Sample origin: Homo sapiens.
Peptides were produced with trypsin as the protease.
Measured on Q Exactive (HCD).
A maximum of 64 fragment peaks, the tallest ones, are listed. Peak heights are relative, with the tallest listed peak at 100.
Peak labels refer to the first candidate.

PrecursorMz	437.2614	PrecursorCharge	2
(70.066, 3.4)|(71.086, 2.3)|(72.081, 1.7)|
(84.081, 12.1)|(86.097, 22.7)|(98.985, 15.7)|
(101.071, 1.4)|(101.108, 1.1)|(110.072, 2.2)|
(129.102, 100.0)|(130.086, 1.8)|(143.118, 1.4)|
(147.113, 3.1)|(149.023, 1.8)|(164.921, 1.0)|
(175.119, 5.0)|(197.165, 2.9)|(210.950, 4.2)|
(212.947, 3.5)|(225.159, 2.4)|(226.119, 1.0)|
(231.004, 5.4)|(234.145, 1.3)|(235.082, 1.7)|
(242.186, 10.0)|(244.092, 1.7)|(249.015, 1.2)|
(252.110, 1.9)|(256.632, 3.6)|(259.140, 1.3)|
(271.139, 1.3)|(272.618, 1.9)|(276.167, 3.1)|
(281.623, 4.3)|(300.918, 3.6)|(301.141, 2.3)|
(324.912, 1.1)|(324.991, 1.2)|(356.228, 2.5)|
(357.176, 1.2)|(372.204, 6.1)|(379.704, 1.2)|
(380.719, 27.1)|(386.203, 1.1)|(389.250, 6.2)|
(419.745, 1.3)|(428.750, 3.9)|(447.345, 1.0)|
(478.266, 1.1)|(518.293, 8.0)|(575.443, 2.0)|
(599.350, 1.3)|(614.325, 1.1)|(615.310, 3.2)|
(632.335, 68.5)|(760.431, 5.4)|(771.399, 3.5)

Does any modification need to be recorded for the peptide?
No.

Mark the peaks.
175.119 (y1) | 276.167 (y2) | 389.250 (y3) | 518.293 (y4) | 632.335 (y5) | 760.431 (y6) | 380.719 (y6++) | 242.186 (b2) | 356.228 (b3) | 259.140 (y2-NH3) | 614.325 (y5-H2O) | 615.310 (y5-NH3) | 372.204 (y6-NH3++) | 225.159 (b2-NH3) | 428.750 (prec-NH3++) | 244.092 (internal-NE) | 357.176 (internal-NEI) | 84.081 (imm(K-NH3)) | 86.097 (imm(L/I)) | 101.108 (imm(K))

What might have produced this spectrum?
LKNEITR
Reliability: 99%

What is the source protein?
Cullin-associated NEDD8-dissociated protein 1 (CAND1, Q86VP6), residues 619 to 625.

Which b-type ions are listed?
b2 and b3.

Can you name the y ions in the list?
y1, y2, y3, y4, y5 and y6.